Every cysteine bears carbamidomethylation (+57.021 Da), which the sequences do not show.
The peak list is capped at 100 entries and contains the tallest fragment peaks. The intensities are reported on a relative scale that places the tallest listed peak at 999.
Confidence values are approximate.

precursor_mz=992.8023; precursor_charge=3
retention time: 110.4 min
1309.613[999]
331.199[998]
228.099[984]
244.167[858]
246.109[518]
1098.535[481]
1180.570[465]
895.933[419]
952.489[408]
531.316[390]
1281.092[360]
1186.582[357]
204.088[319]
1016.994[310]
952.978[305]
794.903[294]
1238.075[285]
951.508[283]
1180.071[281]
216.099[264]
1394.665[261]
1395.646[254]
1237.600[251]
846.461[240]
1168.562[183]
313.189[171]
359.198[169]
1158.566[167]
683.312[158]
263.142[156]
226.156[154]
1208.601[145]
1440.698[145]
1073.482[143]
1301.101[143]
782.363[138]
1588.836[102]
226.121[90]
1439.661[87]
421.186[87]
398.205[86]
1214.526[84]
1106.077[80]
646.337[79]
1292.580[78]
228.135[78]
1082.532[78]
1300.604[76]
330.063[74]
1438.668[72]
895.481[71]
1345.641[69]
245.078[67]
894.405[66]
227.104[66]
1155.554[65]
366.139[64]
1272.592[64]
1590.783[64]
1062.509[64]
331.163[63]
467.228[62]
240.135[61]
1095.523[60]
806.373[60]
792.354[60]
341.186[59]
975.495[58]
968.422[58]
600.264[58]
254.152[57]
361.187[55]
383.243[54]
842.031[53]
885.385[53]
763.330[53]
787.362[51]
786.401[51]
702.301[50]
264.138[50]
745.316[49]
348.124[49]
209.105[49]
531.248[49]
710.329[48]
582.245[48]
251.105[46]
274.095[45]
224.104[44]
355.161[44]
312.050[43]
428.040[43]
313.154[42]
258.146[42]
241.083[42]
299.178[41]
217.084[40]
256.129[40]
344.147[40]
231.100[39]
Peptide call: STGLGSDYYELSDSRGNAQESLDTVSPK
Est. probability: 0.90
Elemental formula: C124H194N34O51
Matched intensity: 61%
Bond coverage: 17 of 27
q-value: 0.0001
Protein match: Microtubule-associated protein 2 (Map2, P15146)
Protein positions: 585-612
Measured neutral mass: 2975.385 Da
Matched peaks:
217.084  int. ES
226.156  y2-H2O
228.099  b3-H2O
228.135  int. GLG
240.135  int. LGS-H2O
244.167  y2
246.109  b3
258.146  int. LGS
313.189  y3-H2O
331.199  y3
341.186  b4-H2O
359.198  b4
398.205  b5-H2O
531.316  y5
600.264  b7-H2O
646.337  y6
763.330  b8-H2O
786.401  y15-NH3++
794.903  y15++
846.461  y8
895.933  y17++
952.489  y18++
975.495  y9
1016.994  y19++
1098.535  y20++
1180.071  y21++
1180.570  y21++ isotope
1214.526  b23-H2O++
1272.592  y23-NH3++
1281.092  y23++
1300.604  y24-H2O++
1301.101  y24-NH3++
1309.613  y24++
1345.641  y13
1394.665  y26++

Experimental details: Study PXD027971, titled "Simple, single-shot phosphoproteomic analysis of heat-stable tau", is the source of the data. The study covers Macaca mulatta and Rattus norvegicus. Protease used: trypsin. The spectra were recorded on Q Exactive.